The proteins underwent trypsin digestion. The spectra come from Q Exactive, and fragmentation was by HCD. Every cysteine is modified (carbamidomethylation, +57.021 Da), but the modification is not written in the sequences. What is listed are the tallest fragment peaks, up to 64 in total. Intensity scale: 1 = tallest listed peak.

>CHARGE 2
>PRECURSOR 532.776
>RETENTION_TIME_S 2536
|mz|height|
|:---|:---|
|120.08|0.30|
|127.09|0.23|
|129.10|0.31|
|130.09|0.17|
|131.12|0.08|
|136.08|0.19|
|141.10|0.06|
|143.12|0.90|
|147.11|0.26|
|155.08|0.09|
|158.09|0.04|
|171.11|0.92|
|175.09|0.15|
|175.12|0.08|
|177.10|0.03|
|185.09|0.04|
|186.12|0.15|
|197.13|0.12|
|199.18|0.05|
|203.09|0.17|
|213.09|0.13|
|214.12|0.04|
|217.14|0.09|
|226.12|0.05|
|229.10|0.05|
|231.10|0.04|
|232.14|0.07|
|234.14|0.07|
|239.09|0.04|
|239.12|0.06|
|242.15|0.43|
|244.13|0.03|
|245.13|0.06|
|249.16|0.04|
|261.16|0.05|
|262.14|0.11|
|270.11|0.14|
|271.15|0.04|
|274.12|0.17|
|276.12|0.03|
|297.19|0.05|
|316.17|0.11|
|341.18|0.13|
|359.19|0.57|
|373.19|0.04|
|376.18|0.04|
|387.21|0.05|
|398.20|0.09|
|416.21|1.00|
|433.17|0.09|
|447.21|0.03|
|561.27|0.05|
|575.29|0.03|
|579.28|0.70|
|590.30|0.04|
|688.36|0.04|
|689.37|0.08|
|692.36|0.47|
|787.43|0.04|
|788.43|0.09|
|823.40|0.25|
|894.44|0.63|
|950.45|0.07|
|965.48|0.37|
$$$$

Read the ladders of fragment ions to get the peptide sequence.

The uncharged mass of the precursor at m/z 532.776 (2+) is 1063.537 Da.

In the y series, reading runs from the C-terminus and begins at water plus a proton (19.018):
y1 147.11: +128.09 = K
y2 262.14: +115.03 = D
y3 359.19: +97.05 = P
y4 416.21: +57.02 = G
y? 823.40: +407.19 = unidentified residues
y? 894.44: +71.04 = A
y? 965.48: +71.04 = A
Step from the final y ion to the whole peptide (MH+): 99.06 = V

Take a proton (1.007) as the start and read the b series from the N-terminus:
b2 171.11: +170.10 = maybe A + V, or G + L/I; order not shown
b3 242.15: +71.04 = A

Partial sequence: VAA[407.19 Da]GPDK.

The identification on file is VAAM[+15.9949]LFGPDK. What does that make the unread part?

407.19 Da is M[+15.9949]LF, whose residues add up to 407.188.
Whole peptide: calculated 1063.537 Da, measured 1063.537.

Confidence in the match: fairly confident, 85%
Also possible: VAAMLFGP[+15.9949]DK - doubtful, 10%
Annotated peaks, taking the likeliest candidate:
120.08: Imm-F
127.09: int(GP-CO)
129.10: y1-H2O
130.09: y1-NH3
143.12: a2
147.11: y1
155.08: int(GP)
171.11: b2
185.09: int(PD-CO)
213.09: int(PD)
242.15: b3
244.13: y2-H2O
262.14: y2
270.11: int(GPD)
341.18: y3-H2O
359.19: y3
398.20: y4-H2O
416.21: y4
823.40: y7
894.44: y8
965.48: y9